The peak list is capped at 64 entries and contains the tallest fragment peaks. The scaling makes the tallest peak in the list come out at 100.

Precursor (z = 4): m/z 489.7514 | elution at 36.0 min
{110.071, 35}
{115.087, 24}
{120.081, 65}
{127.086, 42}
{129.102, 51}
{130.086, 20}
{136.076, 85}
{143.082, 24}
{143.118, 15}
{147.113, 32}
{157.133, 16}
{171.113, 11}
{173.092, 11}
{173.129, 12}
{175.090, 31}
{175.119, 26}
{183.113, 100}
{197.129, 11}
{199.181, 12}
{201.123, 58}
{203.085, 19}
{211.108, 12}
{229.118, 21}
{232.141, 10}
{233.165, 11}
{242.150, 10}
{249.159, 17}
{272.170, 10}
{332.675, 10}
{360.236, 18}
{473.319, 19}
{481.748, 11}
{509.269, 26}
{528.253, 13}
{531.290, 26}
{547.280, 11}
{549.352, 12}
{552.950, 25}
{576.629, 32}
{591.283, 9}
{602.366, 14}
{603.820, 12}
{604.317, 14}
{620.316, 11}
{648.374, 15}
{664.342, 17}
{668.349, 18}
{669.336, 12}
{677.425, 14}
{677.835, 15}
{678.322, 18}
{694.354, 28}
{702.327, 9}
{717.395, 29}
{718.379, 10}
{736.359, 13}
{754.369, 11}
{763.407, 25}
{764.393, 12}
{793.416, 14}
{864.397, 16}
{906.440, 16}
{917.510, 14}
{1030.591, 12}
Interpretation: EVAMDDHKLSLDELGRK
Match confidence: near certain, 99%
PTMs: none
Elemental formula: C82H138N24O29S
Monoisotopic mass: 1954.9782 Da
Precursor error: -0.9 ppm
Explained intensity: 33%
Precursor neutral mass: 1954.976 Da
Identified fragments:
110.071  Imm-H
129.102  y1-H2O
130.086  y1-NH3
147.113  y1
201.123  a2
211.108  b2-H2O
229.118  b2
360.236  y3
473.319  y4
509.269  y13³⁺
552.950  y14³⁺
576.629  y15³⁺
602.366  y5
648.374  y11²⁺
717.395  y6
763.407  y13²⁺
917.510  y8
1030.591  y9

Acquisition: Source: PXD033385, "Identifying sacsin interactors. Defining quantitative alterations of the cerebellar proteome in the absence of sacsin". Species listed for the study: Homo sapiens and Mus musculus. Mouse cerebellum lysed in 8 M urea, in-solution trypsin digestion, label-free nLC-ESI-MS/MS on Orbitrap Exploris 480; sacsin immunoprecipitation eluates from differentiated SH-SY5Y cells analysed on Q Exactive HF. The sample: strain: C57BL/6; material: cerebellum; genotype: Sacs knockout; extract: whole tissue lysate (8 M urea); method: Orbitrap Exploris 480. Peptides were produced with trypsin as the protease. Fragmentation = HCD.